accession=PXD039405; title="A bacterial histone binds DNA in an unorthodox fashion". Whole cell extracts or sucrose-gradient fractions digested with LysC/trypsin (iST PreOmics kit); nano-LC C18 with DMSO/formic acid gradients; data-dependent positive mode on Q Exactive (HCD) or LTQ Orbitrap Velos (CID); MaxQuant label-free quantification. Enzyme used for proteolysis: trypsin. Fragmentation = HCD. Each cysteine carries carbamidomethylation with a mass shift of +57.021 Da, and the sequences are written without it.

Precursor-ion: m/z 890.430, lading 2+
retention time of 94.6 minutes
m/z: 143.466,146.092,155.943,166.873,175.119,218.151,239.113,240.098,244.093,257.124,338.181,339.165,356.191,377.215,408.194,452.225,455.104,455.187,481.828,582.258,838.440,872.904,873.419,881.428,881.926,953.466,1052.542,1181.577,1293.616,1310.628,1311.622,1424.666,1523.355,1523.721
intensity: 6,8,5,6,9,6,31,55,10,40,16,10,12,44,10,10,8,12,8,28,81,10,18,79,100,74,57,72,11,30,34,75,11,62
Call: QQVNEEVDSNFLTTR (confidence 0.99)
Elemental formula: C74H118N22O29
Calculated monoisotopic mass: 1778.8435 Da
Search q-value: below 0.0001
Annotated peaks: y1 = 175.119; y3 = 377.215; y7 = 838.440; y8 = 953.466; y9 = 1052.542; y10 = 1181.577; y11 = 1310.628; y12 = 1424.666; y13 = 1523.721; b2 = 257.124; b3 = 356.191; b2-H2O = 239.113; b2-NH3 = 240.098; b3-H2O = 338.181; b3-NH3 = 339.165; b4-H2O = 452.225; b5-NH3 = 582.258; parent-H2O++ = 881.428; parent-NH3++ = 881.926; int(NE) = 244.093; y11 13C = 1311.622